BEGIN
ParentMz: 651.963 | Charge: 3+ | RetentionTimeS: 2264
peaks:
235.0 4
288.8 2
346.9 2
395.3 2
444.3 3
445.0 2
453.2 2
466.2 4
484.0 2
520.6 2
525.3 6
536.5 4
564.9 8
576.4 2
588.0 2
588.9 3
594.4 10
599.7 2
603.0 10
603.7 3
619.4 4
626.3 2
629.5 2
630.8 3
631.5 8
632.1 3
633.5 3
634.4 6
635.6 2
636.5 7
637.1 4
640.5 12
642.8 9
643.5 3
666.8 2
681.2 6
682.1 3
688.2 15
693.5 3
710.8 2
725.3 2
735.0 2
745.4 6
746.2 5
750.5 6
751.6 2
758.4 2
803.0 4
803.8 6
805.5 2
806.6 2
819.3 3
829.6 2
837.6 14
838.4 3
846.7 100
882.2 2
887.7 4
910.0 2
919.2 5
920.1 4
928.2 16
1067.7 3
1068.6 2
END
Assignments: 466.2 = y4, 594.4 = y5, 693.5 = y6, 750.5 = y7, 887.7 = y8, 444.3 = y8(2+), 688.2 = y12(2+), 803.0 = y14(2+), 846.7 = y15(2+), 928.2 = y16(2+), 603.0 = b10(2+), 631.5 = b11(2+), 837.6 = y15-H2O(2+) or a7, 751.6 = y7 M+1
ID: VYSDDERSDHGVQAGYR [very high]
Modified residues: none
Chemical formula: C81H120N26O31
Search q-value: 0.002
Order taken from the database: E6-D9, A14-R17

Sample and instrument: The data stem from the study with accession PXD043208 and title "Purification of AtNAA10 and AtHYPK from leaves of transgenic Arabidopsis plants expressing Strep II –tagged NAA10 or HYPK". In terms of species, the sample is from Arabidopsis thaliana. Recorded for this sample: material: leaf; time: 6 weeks after germination; medium: soil, short-day; extract: Strep-Tactin XT affinity pull-down eluate. Digest: trypsin. The instrument was Q Exactive HF, and the fragmentation method was CID. MS2 resolution: low (0.5 m/z tolerance).